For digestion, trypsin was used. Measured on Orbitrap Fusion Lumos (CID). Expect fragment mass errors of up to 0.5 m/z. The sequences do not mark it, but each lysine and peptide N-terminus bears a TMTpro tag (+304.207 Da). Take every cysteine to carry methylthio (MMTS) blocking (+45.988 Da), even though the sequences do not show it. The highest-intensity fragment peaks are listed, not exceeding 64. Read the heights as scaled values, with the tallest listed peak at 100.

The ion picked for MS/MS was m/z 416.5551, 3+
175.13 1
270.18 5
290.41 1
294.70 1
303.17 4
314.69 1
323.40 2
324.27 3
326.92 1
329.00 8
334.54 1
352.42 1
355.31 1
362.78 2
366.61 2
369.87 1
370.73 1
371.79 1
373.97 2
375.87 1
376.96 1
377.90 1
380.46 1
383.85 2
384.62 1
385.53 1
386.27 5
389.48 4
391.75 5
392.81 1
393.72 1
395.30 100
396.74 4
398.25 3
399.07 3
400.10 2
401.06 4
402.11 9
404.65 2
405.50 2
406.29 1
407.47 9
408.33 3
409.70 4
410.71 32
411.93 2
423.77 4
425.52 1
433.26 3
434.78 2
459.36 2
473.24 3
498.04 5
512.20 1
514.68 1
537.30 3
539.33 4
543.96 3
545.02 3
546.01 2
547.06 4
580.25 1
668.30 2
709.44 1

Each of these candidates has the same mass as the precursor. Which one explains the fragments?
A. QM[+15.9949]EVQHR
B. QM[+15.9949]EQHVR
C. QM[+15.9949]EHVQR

C; QM[+15.9949]EHVQR.

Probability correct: 99%
Peak assignments: {"y4 2+": 270.18, "y2": 303.17, "y3": 402.11, "p-H2O 3+": 410.71, "b4 2+": 423.77, "b1": 433.26, "b5 2+": 473.24, "b6 2+": 537.30, "y4": 539.33}